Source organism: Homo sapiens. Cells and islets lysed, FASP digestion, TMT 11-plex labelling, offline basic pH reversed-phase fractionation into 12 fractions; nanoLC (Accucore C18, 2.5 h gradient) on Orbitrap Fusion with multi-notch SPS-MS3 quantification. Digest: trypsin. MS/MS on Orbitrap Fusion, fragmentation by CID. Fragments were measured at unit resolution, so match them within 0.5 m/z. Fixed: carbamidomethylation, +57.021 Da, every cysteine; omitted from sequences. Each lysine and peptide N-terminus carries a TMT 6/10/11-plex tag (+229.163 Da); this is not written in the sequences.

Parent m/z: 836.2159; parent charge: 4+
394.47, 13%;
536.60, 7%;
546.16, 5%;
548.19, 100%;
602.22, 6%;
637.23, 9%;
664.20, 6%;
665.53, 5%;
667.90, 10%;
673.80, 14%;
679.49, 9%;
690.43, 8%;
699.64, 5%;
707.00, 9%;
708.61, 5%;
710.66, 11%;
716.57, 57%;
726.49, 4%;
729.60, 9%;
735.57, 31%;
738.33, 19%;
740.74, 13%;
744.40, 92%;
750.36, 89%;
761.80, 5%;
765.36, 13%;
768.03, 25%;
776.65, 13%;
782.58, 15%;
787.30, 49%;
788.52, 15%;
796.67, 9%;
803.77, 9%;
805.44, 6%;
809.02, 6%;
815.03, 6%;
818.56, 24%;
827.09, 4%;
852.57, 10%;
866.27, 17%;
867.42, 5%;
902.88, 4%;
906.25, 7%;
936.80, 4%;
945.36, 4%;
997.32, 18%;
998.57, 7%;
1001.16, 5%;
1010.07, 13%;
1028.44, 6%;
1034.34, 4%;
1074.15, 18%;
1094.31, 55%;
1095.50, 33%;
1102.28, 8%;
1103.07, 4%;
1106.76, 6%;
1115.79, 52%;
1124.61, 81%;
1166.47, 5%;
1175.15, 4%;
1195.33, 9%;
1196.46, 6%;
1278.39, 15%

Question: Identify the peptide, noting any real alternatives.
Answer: VSKPSQLQAHTPASQQTPPLPPYASPR - 99%

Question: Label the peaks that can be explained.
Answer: 673.80 (b_15^3), 716.57 (b_16^3), 726.49 (y_13^2), 750.36 (b_17^3), 768.03 (b_10^2), 782.58 (b_18^3), 787.30 (y_7), 805.44 (y_15^2), 818.56 (b_11^2), 852.57 (b_20^3 or b_4-18), 997.32 (y_9), 1010.07 (b_15^2), 1074.15 (b_16^2), 1094.31 (y_10), 1095.50 (y_10 13C), 1124.61 (b_17^2), 1195.33 (y_11), 1196.46 (y_11 13C), 1278.39 (b_20^2)

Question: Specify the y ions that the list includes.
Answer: y7, y9, y10, y11, y13 and y15.

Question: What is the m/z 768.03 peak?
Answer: m/z 768.03 is identified as b_10^2, representing the first 10 residues (VSKPSQLQAH), charge 2+.

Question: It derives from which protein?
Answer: Paired amphipathic helix protein Sin3a (SIN3A, Q96ST3), residues 250 to 276.